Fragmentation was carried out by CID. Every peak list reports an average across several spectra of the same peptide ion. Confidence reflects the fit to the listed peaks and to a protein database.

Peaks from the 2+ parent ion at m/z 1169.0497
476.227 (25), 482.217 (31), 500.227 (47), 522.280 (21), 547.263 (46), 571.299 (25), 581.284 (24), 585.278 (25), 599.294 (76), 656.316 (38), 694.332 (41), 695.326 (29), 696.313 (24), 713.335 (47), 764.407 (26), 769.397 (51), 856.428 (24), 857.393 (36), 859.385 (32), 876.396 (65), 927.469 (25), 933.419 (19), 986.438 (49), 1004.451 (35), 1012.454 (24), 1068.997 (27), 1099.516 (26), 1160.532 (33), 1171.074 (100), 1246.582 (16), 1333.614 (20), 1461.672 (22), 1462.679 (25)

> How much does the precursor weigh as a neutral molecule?
The calculation (m/z − 1.00728) × 2 returns 2336.085 Da.

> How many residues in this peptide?
Number of residues: 21.

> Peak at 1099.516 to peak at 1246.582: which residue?
Delta = 147.066; match: phenylalanine (F) (residue mass 147.068).

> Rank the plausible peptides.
{"EALGEVNYGASFIEYFAEEAK": "99%"}

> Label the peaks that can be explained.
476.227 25 y4
482.217 31 b5-H2O
500.227 47 b5
522.280 21 ?
547.263 46 y5
571.299 25 a6
581.284 24 b6-H2O
585.278 25 ?
599.294 76 b6
656.316 38 ?
694.332 41 y6
695.326 29 b7-H2O
696.313 24 b7-NH3
713.335 47 b7
764.407 26 ?
769.397 51 ?
856.428 24 ?
857.393 36 y7
859.385 32 ?
876.396 65 b8
927.469 25 ?
933.419 19 b9
986.438 49 y8
1004.451 35 b10
1012.454 24 y18 2+
1068.997 27 y19 2+
1099.516 26 y9
1160.532 33 precursor-NH3 2+
1171.074 100 ?
1246.582 16 y10
1333.614 20 y11
1461.672 22 y13
1462.679 25 b14-H2O